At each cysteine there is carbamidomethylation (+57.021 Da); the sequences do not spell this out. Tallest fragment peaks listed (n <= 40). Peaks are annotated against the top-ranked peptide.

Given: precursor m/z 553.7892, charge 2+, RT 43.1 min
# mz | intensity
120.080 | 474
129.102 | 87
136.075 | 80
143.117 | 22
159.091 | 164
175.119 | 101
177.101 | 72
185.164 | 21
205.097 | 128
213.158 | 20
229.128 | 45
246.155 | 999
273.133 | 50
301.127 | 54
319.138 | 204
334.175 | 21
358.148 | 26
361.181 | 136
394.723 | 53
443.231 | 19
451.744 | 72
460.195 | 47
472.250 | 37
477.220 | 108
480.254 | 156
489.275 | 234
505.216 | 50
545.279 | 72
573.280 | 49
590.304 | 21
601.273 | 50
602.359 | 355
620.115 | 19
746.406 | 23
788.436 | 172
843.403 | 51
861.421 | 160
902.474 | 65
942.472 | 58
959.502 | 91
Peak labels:
y1: 175.119
y2: 246.155
y3: 361.181
y4: 489.275
y5: 602.359
y6: 788.436
y6(2+): 394.723
y7: 902.474
y7(2+): 451.744
y8: 959.502
y8(2+): 480.254
b2: 205.097
b3: 319.138
b4: 505.216
b7: 861.421
y2-NH3: 229.128
y4-NH3: 472.250
y7-NH3(2+): 443.231
y8-NH3: 942.472
b3-H2O: 301.127
b5-NH3: 601.273
b7-H2O: 843.403
a2: 177.101
a4: 477.220
precursor-NH3(2+): 545.279
internal-GNW: 358.148
F immonium: 120.080
W immonium: 159.091
Plausible peptides:
  FGNWLKDAR [confident, 99%]
Mods: none; Precursor error: -2.7 ppm; Bond coverage: 8 of 8; Protein match: Isoleucine--tRNA ligase, cytoplasmic (IARS1, P41252); Position in protein: 445-453; Organism: Homo sapiens; Stretches of unproven order: none

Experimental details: The biological material was derived from Homo sapiens. Sample conditions: extract: whole proteome; method: triplex SILAC (light/medium/heavy), basic reversed-phase fractionation, Q Exactive; silac mix: light lenalidomide 1 uM, medium lenalidomide 10 uM, heavy DMSO; fraction: 17. Peptides were generated by digestion with trypsin. How were the ions fragmented? By HCD.